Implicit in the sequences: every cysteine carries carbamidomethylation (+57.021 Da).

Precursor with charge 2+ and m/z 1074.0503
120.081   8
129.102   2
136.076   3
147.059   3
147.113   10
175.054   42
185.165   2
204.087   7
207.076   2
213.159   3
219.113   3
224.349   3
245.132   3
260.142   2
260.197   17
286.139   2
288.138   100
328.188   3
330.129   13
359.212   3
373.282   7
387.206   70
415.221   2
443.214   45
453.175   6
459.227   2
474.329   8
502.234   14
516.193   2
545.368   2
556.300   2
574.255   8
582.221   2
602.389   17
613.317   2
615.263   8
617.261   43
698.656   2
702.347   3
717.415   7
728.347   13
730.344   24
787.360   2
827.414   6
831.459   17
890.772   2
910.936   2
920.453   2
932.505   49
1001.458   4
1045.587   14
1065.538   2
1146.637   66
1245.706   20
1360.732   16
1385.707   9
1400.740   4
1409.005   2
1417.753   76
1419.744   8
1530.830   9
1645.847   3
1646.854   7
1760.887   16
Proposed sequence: [+43.0058]-MLVDDIGDVTITNDGATILK
Estimated confidence: 99%
Modified residues: carbamylation on the N-terminus; Calculated mass: 2146.0828 Da; Explained intensity: 85%; Bonds covered: 19 of 19; Order not shown by the fragments: none
Ions assigned:
120.081   8 "?"
129.102   2 "y(1)-H2O"
136.076   3 "?"
147.059   3 "a(1)"
147.113   10 "y(1)"
175.054   42 "b(1)"
185.165   2 "internal-LV-CO"
204.087   7 "?"
207.076   2 "?"
213.159   3 "internal-LV"
219.113   3 "?"
224.349   3 "?"
245.132   3 "?"
260.142   2 "a(2)"
260.197   17 "y(2)"
286.139   2 "internal-DIG"
288.138   100 "b(2)"
328.188   3 "internal-LVD"
330.129   13 "internal-VDD"
359.212   3 "a(3)"
373.282   7 "y(3)"
387.206   70 "b(3)"
415.221   2 "?"
443.214   45 "internal-LVDD"
453.175   6 "?"
459.227   2 "?"
474.329   8 "y(4)"
502.234   14 "b(4)"
516.193   2 "?"
545.368   2 "y(5)"
556.300   2 "?"
574.255   8 "?"
582.221   2 "?"
602.389   17 "y(6)"
613.317   2 "?"
615.263   8 "?"
617.261   43 "b(5)"
698.656   2 "?"
702.347   3 "a(6)"
717.415   7 "y(7)"
728.347   13 "?"
730.344   24 "b(6)"
787.360   2 "b(7)"
827.414   6 "?"
831.459   17 "y(8)"
890.772   2 "?"
910.936   2 "?"
920.453   2 "?"
932.505   49 "y(9)"
1001.458   4 "b(9)"
1045.587   14 "y(10)"
1065.538   2 "precursor-NH3^2"
1146.637   66 "y(11)"
1245.706   20 "y(12)"
1360.732   16 "y(13)"
1385.707   9 "?"
1400.740   4 "?"
1409.005   2 "?"
1417.753   76 "y(14)"
1419.744   8 "?"
1530.830   9 "y(15)"
1645.847   3 "?"
1646.854   7 "?"
1760.887   16 "y(17)"

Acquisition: The biological source of the sample is Homo sapiens. The sample: material: cells; strain: 143B.TK- and its rho0 derivative (mixed); method: SILAC labelling, Q Exactive; silac mix: rho0 cells versus parental 143B.TK- cells. Digestion: trypsin. Ions fragmented via HCD.